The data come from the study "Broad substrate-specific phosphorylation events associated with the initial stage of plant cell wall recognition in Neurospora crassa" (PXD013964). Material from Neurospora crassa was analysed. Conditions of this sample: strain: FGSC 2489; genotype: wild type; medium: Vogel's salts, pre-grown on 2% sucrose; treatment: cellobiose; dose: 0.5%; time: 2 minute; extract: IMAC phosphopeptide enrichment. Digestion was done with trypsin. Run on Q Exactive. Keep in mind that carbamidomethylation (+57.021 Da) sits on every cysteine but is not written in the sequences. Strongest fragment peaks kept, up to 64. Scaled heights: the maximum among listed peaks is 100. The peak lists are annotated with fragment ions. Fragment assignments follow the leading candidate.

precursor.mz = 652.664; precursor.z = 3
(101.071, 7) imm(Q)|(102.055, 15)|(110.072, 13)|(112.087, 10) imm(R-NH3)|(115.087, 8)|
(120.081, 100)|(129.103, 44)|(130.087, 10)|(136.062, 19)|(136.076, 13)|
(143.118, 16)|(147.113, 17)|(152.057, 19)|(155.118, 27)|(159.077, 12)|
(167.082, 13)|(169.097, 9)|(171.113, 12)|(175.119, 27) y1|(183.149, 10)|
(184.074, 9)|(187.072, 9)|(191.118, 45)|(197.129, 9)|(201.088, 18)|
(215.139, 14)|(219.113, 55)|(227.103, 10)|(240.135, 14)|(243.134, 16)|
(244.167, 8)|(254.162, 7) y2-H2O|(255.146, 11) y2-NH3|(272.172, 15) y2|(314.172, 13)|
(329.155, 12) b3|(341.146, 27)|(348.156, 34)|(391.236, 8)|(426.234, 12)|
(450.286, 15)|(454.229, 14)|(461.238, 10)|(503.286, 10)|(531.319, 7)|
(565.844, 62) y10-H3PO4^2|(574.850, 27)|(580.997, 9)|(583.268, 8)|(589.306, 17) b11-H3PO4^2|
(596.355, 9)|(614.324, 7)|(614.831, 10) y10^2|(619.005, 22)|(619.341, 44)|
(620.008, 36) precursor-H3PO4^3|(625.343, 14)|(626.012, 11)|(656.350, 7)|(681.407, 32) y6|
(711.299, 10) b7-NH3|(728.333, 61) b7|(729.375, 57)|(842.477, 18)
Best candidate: RGDINGDPLRT[Phospho]PAQIPR
Match probability: 90%
Mods: phosphorylation on T11 | Calculated mass: 1954.9738 Da | Intensity explained: 25% | Cleavages seen: 5 of 16 | From protein: DNA replication licensing factor MCM4 (NCU02539, Q7SHS5) | Precursor neutral mass: 1954.970 Da | Order not fixed by the main ion series: R1-D3, I4-D7, P8-T11, P12-I15